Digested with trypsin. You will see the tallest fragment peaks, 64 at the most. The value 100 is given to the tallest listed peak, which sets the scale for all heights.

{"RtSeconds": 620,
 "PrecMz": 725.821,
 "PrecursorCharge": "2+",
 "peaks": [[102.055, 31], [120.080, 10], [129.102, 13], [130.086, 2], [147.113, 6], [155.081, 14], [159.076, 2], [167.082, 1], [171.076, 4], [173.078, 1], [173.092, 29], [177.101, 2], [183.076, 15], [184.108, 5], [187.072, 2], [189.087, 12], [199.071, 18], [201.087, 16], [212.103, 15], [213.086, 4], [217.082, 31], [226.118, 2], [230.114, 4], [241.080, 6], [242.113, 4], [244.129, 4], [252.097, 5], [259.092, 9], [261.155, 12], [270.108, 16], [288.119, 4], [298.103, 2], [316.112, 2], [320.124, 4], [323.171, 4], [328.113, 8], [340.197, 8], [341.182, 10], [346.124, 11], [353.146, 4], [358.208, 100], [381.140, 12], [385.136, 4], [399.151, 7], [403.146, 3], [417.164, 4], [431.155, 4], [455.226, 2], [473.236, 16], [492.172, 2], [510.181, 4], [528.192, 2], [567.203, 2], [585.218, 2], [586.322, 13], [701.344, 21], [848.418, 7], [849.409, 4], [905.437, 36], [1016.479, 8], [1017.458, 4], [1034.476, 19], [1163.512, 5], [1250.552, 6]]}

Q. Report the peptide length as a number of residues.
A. It has 13 residues.

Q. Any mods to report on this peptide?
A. No, none.

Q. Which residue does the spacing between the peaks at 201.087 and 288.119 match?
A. Here the gap is 87.032, a match for serine (S) with its residue mass of 87.032.

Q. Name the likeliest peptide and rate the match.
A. {"EASEEGFDLDPNK": 0.99}

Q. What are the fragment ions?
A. 102.055 [a1], 120.080 [imm(F)], 129.102 [y1-H2O], 130.086 [y1-NH3], 147.113 [y1], 159.076 [AS internal], 173.092 [a2], 183.076 [b2-H2O], 184.108 [PN-CO internal], 187.072 [EG internal], 189.087 [SE-CO internal], 199.071 [SE-H2O internal], 201.087 [b2], 212.103 [PN internal], 213.086 [DP internal], 217.082 [SE internal], 241.080 [EE-H2O internal], 244.129 [y2-NH3], 259.092 [EE internal], 261.155 [y2], 270.108 [b3-H2O], 288.119 [b3], 298.103 [EEG-H2O internal], 316.112 [EEG internal], 320.124 [GFD internal], 328.113 [SEE-H2O internal], 340.197 [y3-H2O], 341.182 [y3-NH3], 346.124 [SEE internal], 358.208 [y3], 399.151 [b4-H2O], 403.146 [SEEG internal], 417.164 [b4], 455.226 [y4-H2O], 473.236 [y4], 528.192 [b5-H2O], 585.218 [b6-H2O], 586.322 [y5], 701.344 [y6], 848.418 [y7], 905.437 [y8], 1017.458 [y9-NH3], 1034.476 [y9], 1163.512 [y10], 1250.552 [y11]

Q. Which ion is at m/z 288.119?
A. The peak at m/z 288.119 is b3: the first 3 residues (EAS), charge 1+.

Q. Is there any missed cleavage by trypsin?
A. None were missed.

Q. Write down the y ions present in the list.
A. y1, y2, y3, y4, y5, y6, y7, y8, y9, y10 and y11.